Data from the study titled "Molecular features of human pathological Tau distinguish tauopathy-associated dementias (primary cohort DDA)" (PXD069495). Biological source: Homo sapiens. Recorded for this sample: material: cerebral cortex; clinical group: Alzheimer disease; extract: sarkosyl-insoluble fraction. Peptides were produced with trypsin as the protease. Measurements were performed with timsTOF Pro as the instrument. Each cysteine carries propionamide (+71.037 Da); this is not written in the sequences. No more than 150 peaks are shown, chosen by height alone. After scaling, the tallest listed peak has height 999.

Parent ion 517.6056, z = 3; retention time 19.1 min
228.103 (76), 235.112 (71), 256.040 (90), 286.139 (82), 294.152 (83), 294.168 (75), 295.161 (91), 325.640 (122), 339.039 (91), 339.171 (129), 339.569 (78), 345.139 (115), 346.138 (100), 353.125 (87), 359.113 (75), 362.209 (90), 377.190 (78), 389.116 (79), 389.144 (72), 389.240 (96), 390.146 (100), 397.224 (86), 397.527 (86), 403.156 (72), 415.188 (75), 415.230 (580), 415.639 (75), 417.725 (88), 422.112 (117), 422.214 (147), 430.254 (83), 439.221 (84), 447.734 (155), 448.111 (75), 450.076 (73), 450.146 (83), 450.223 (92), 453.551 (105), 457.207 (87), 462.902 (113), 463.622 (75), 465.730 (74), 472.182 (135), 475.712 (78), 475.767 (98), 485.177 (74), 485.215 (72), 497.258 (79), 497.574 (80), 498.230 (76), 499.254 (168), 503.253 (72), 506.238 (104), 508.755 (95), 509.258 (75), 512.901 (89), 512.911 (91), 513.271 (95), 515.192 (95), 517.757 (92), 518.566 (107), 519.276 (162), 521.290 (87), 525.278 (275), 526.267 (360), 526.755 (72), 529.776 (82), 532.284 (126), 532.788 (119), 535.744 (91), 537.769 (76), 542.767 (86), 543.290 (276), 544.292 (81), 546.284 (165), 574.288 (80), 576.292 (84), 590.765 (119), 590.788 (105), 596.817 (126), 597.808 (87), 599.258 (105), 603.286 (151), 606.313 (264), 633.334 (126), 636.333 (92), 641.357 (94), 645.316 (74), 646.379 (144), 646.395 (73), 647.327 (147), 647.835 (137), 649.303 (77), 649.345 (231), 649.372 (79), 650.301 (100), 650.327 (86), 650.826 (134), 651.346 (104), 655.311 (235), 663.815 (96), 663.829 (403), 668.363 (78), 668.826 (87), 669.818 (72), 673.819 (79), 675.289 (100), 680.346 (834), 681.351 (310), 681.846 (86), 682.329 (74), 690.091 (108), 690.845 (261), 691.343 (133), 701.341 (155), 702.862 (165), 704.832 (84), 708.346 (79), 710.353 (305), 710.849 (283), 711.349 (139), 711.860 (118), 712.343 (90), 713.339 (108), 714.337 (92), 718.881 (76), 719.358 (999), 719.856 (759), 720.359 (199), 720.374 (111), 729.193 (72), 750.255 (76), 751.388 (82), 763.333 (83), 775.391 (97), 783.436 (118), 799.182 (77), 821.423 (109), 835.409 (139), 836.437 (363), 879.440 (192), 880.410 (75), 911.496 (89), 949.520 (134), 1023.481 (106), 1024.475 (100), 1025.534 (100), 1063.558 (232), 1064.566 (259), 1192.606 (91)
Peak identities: internal TEN at 345.139; y5 at 415.230; internal K[+27.9949]HQ at 422.214; y6-NH3 at 526.267; y10 2+ at 532.284; y10 2+ iso1 at 532.788; y6 at 543.290; y6 iso1 at 544.292; y12 2+ at 647.327; y12 2+ iso1 at 647.835; y7 at 680.346; y7 iso1 at 681.351; y13-NH3 2+ at 682.329; y13 2+ at 690.845; y13 2+ iso1 at 691.343; y14-H2O 2+ at 710.353; y14-H2O 2+ iso1 at 710.849; y14-H2O 2+ iso2 at 711.349; y14 2+ at 719.358; y14 2+ iso1 at 719.856; y14 2+ iso2 at 720.359; y8 at 836.437; y9 at 949.520; y10 at 1063.558; y10 iso1 at 1064.566; y11 at 1192.606
Possible identities:
1. IGSTENLK[+27.9949]HQPGGGK (confidence 0.90)
Mods: formylation on K8
Theoretical neutral mass: 1549.7849 Da
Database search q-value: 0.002
Organism: Homo sapiens
Stretches of unproven order: P11-K15